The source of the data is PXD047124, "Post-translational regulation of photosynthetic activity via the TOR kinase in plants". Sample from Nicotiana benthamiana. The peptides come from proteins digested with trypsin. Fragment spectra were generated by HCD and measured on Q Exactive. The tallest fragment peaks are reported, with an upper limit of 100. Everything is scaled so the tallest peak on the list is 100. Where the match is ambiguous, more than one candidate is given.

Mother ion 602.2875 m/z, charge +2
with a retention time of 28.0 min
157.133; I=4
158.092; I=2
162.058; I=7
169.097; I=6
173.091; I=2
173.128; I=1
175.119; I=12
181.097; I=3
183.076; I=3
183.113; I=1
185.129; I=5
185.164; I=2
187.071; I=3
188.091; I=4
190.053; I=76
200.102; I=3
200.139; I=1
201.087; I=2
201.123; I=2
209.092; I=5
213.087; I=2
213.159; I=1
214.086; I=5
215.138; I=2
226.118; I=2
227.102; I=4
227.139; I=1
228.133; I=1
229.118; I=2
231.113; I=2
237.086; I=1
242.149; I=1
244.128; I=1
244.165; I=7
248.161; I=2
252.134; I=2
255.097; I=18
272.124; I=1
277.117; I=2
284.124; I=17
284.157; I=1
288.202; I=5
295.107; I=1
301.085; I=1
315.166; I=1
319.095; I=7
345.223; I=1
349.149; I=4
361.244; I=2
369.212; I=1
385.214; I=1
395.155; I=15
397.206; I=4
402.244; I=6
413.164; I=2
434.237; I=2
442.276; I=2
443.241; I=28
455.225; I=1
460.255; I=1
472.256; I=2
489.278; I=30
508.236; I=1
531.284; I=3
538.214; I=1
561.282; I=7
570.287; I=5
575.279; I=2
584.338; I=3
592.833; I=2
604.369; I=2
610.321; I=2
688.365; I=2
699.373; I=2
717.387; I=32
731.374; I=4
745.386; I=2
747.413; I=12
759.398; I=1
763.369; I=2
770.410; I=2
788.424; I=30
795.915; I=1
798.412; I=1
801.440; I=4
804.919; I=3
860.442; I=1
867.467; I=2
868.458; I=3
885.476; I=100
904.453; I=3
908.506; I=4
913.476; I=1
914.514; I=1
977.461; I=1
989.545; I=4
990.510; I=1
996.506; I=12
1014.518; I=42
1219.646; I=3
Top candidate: [Acetyl]-M[Oxidation]EPADLSNLR (confidence 99%)
Elemental formula: C49H82N14O19S | Theoretical neutral mass: 1202.5601 Da | Precursor error: +0.3 ppm | Intensity explained: 74%
Fragment assignments: 885.476 (y8), 190.053 (b1), 1014.518 (y9), 717.387 (y6), 489.278 (y4), 788.424 (y7), 443.241 (y8++), 255.097 (b2-CH4SO), 284.124 (internal PAD), 996.506 (y9-H2O), 175.119 (y1), 319.095 (b2), 162.058 (a1), 402.244 (y3), 169.097 (internal PA), 209.092 (internal EP-H2O), 570.287 (p-CH4SO++), 288.202 (y2), 397.206 (internal PADL), 227.102 (internal EP), 868.458 (y8-NH3), 187.071 (internal AD), 699.373 (y6-H2O), 413.164 (internal EPAD), 770.410 (y7-H2O), 201.123 (internal LS), 867.467 (y8-H2O), 434.237 (y8-H2O++), 158.092 (y1-NH3), 229.118 (internal DL), 315.166 (internal LSN), 301.085 (b2-H2O), 538.214 (b5-CH4SO), 200.139 (internal NL-CO), 385.214 (y3-NH3), 183.113 (internal LS-H2O), 173.128 (internal LS-CO), 228.133 (internal NL)